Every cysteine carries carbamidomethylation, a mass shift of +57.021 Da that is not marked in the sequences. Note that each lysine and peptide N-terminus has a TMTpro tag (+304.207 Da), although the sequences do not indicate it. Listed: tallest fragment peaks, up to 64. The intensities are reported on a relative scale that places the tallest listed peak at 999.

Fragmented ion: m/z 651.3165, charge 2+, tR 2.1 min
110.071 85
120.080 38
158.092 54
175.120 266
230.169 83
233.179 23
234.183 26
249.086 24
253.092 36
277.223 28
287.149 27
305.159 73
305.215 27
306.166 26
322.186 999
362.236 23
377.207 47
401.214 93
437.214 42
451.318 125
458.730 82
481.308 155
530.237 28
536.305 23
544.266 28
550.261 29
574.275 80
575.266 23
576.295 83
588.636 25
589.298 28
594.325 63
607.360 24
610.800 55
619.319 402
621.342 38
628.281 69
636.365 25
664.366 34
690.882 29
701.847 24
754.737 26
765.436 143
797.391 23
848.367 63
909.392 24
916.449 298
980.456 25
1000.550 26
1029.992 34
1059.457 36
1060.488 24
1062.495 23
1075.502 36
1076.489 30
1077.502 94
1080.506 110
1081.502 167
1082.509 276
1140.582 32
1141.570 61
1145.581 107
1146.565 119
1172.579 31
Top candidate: M(+15.99)FEHDFR
Confidence: very strong
Calculated mass: 1300.6195 Da | Precursor mass error: -0.8 ppm | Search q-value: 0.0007 | From protein: Versican core protein (VCAN, P13611) | Protein positions: 3232-3238 | Neutral mass: 1300.618 Da | Residues the ladder does not order: M1-E3
Fragment assignments: 175.120 is y1, 322.186 is y2, 437.214 is y3, 574.275 is y4, 980.456 is b5, 158.092 is y1-NH3, 305.159 is y2-NH3, 664.366 is b3-CH4SO, 916.449 is b5-CH4SO, 619.319 is precursor-CH4SO^2+, 110.071 is Imm-H, 120.080 is Imm-F, 305.215 is tag ion

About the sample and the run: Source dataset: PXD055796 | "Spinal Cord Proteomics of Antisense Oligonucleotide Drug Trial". The material is from Homo sapiens. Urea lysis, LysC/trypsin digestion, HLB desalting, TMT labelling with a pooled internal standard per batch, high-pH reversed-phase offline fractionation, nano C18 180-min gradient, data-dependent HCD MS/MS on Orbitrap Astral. Conditions of this sample: run type: fraction series; material: spinal cord tissue; extract: high-pH reversed-phase peptide fraction; fraction: 55. Proteins were digested with trypsin. Precursors were fragmented using HCD; instrument: Orbitrap Astral.